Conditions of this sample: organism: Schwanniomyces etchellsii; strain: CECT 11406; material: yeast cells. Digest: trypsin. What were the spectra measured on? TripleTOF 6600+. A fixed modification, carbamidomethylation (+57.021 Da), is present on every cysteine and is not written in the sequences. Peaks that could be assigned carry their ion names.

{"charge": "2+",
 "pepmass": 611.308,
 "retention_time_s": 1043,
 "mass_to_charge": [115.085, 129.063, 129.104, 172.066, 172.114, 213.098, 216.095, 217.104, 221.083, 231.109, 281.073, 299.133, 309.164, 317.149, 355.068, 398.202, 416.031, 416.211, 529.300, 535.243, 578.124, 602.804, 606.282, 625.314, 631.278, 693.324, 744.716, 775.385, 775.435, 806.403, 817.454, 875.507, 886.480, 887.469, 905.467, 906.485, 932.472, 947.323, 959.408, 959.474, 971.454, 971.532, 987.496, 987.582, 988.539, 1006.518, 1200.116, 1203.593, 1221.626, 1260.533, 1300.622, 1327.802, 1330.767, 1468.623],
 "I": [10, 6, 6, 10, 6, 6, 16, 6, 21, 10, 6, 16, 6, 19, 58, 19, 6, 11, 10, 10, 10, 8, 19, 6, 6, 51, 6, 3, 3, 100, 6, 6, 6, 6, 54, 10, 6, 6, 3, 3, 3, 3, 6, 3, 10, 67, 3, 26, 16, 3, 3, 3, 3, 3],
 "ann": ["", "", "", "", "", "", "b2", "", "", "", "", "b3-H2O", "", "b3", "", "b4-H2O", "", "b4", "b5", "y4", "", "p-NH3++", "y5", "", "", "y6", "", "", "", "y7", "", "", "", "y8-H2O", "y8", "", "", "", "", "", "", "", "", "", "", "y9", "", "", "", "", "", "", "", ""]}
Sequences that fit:
  TNTVISASWDK | confident
Theoretical neutral mass: 1220.6037 Da
Backbone bonds with an ion: 6 of 10
Precursor neutral mass: 1220.601 Da
Order not shown by the fragments: T1-N2, S8-K11